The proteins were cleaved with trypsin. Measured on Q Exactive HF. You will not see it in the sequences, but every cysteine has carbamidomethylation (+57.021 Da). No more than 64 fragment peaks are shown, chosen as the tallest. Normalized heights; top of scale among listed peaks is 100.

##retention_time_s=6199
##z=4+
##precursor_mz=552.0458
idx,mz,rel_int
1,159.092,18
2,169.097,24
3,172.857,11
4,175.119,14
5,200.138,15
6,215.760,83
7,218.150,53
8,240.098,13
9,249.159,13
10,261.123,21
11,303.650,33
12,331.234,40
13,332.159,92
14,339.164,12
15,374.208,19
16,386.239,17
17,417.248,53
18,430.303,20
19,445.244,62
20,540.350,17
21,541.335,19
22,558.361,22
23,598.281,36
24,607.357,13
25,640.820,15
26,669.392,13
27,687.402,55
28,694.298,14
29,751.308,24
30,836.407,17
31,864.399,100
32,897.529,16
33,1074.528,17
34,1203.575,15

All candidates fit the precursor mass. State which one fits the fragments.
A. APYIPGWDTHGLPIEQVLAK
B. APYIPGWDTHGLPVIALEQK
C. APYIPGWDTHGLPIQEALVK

Best fit: A
Count of matched b and y ions: 9 for A, 5 for B and 7 for C.

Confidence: 99%
Interpreted peaks: immonium W (159.092); b2 (169.097); y2-H2O (200.138); y2 (218.150); internal-PY (261.123); y3 (331.234); b3 (332.159); internal-PYI (374.208); a4 (417.248); y4 (430.303); b4 (445.244); y5-NH3 (541.335); y5 (558.361); b11²⁺ (598.281); y6-H2O (669.392); y6 (687.402); internal-PGWDTH (694.298)